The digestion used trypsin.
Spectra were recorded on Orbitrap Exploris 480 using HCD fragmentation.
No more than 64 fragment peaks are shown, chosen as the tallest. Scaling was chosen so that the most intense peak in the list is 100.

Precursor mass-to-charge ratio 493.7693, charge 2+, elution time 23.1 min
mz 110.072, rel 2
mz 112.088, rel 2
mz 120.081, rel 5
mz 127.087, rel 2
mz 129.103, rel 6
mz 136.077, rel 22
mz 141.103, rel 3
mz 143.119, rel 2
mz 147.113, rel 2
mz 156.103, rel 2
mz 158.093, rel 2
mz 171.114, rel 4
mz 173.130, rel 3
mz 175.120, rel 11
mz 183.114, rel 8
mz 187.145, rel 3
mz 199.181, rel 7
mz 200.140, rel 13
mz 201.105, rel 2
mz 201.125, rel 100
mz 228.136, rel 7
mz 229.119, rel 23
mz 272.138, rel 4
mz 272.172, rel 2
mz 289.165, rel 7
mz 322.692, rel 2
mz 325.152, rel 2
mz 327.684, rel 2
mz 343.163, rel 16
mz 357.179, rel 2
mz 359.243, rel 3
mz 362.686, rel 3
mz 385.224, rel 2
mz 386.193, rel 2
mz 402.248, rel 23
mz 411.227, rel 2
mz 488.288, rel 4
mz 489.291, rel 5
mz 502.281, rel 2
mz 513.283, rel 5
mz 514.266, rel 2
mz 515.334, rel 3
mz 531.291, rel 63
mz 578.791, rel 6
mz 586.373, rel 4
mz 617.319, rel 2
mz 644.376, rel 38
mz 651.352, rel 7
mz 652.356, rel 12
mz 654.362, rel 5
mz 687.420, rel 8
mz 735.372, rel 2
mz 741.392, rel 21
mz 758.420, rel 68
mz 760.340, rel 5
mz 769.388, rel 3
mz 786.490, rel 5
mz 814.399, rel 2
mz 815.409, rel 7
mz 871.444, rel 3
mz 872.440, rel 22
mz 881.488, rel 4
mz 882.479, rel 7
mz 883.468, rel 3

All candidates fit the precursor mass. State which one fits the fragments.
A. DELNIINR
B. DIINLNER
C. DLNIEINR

Answer: C

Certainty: secure, 99%
Peaks accounted for: 112.088 (imm. R-NH3) | 158.093 (y1-NH3) | 175.120 (y1) | 200.140 (internal LN-CO) | 201.125 (a2) | 228.136 (internal LN) | 229.119 (b2) | 272.138 (y2-NH3) | 289.165 (y2) | 322.692 (y5^2) | 325.152 (b3-H2O) | 343.163 (b3) | 357.179 (internal NIE) | 385.224 (y3-NH3) | 402.248 (y3) | 513.283 (y4-H2O) | 514.266 (y4-NH3) | 531.291 (y4) | 644.376 (y5) | 741.392 (y6-NH3) | 758.420 (y6)
Further peaks fit a co-eluting peptide: VTVTALVAGR, charge 2, m/z 493.80; its peaks: 515.334 (y5) | 586.373 (y6) | 687.420 (y7) | 786.490 (y8)